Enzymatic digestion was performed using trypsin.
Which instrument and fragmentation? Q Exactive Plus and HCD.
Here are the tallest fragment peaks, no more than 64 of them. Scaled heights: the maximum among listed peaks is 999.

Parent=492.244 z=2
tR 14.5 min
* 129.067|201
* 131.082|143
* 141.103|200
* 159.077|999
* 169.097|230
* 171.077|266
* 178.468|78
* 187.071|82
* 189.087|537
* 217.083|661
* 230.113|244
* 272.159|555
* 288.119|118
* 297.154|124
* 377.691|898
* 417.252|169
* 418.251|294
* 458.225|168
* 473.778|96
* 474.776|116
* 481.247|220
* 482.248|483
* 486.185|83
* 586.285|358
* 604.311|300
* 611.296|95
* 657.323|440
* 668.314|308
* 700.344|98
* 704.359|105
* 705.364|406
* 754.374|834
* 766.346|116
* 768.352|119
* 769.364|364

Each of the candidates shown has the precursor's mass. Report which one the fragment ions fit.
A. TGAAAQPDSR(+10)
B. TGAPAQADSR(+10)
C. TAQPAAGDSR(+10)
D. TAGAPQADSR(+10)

Candidate B, TGAPAQADSR(+10). The b and y ions that match come to 5 for A, 8 for B, 2 for C and 6 for D.

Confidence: 0.99
Matched peaks:
ion	m/z
internal GA	129.07
a2	131.08
internal AP-CO	141.10
b2	159.08
internal AP	169.10
internal AD	187.07
b3	230.11
y2	272.16
internal PAQ	297.15
y7^2+	377.69
y4	458.23
y5	586.29
y6	657.32
y7	754.37